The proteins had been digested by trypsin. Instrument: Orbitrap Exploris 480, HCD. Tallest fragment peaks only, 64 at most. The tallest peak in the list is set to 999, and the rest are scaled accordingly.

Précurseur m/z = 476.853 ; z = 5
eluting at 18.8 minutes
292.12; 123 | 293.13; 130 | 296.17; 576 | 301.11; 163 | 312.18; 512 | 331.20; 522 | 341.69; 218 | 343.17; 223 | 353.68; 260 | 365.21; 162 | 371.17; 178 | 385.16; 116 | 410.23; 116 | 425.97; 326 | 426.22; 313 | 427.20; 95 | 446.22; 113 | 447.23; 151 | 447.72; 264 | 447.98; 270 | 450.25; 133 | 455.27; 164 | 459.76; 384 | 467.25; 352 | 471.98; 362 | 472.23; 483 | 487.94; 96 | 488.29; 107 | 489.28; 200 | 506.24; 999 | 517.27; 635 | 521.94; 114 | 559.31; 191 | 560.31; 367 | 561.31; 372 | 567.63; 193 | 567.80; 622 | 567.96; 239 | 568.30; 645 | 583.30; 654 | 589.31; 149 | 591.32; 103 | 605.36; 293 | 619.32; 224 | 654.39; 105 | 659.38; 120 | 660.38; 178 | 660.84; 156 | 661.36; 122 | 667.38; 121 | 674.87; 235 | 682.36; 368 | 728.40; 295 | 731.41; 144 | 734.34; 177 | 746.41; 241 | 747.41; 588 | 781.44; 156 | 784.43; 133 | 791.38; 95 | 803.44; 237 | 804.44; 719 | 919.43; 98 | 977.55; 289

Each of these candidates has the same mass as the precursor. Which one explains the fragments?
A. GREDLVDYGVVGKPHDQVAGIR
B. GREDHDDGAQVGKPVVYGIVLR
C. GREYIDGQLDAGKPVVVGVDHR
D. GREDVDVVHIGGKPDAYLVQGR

Option: C; peptide: GREYIDGQLDAGKPVVVGVDHR.

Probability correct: 99%
Fragment ions: 301.11 = internal-DGQ, 312.18 = y2, 341.69 = y6 2+, 343.17 = b3, 427.20 = y3, 450.25 = y13 3+, 487.94 = y14 3+, 489.28 = y9 2+, 506.24 = b4, 583.30 = y5, 591.32 = a5, 619.32 = b5, 674.87 = y13 2+, 682.36 = y6, 731.41 = y14 2+, 734.34 = b6, 781.44 = y7, 791.38 = b7, 919.43 = b8, 977.55 = y9